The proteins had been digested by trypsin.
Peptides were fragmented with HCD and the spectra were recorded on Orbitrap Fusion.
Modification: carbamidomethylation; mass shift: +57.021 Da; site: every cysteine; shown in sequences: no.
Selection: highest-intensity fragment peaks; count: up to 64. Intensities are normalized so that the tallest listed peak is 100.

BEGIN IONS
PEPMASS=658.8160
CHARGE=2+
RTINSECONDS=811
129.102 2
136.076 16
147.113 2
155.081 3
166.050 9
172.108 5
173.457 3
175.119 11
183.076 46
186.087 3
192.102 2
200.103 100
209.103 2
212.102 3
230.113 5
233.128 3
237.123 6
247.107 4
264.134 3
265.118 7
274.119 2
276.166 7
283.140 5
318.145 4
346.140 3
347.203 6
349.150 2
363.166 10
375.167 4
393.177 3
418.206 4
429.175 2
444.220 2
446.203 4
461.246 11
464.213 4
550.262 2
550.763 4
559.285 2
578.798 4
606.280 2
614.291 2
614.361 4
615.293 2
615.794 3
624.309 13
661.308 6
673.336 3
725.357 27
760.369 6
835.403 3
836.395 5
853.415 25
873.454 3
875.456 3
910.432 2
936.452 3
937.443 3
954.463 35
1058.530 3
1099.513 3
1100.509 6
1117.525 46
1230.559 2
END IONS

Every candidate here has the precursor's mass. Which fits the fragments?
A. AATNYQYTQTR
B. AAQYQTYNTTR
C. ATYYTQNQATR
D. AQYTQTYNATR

Which one? D, AQYTQTYNATR. Matched ions (b and y): 2 for A, 2 for B, 3 for C and 12 for D.

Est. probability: 99%
Fragment ions:
mz,ion
136.076,Y immonium
172.108,a2
175.119,y1
183.076,b2-NH3
186.087,internal-NA
200.103,b2
212.102,internal-TQ-H2O
230.113,internal-TQ
237.123,internal-YT-CO
247.107,internal-YT-H2O
265.118,internal-YT
276.166,y2
346.140,b3-NH3
347.203,y3
349.150,internal-YNA
363.166,b3
375.167,internal-QYT-H2O
393.177,internal-QYT
418.206,y7-H2O++
444.220,y4-NH3
446.203,b4-H2O
461.246,y4
464.213,b4
550.262,y9-H2O++
614.291,y10-H2O++
624.309,y5
725.357,y6
835.403,y7-H2O
836.395,y7-NH3
853.415,y7
936.452,y8-H2O
937.443,y8-NH3
954.463,y8
1099.513,y9-H2O
1100.509,y9-NH3
1117.525,y9